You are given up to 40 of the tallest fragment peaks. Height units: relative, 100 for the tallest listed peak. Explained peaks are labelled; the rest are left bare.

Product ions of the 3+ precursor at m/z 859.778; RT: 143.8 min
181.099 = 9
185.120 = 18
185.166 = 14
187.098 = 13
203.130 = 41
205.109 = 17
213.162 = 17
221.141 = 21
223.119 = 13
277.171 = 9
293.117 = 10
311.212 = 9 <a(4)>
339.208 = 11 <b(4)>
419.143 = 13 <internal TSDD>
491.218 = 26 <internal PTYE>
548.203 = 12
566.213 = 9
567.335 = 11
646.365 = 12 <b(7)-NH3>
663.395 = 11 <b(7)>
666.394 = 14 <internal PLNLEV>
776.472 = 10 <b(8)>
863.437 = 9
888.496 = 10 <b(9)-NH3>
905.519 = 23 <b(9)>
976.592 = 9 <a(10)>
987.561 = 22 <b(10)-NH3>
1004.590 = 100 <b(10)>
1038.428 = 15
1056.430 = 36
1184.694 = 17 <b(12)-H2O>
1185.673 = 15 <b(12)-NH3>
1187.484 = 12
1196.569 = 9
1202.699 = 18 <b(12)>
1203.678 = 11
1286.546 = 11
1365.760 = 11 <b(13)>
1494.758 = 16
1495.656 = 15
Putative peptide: LGPAPLNLEVPTYEFTSDDMVIVG
Certainty: 0.90
Elemental formula: C117H181N25O38S; Cleavages seen: 7 of 23; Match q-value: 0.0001; Species: Homo sapiens; Measured neutral mass: 2576.312 Da; Order not fixed by the main ion series: L1-A4, P5-N7, P11-T12, E14-G24

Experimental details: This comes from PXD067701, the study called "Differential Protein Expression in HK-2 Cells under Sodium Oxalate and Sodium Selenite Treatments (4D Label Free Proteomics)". The biological source of the sample is Homo sapiens. Conditions of this sample: strain: HK-2; material: cells; treatment: sodium oxalate. Peptides were produced with trypsin as the protease. Measured on Q Exactive (HCD).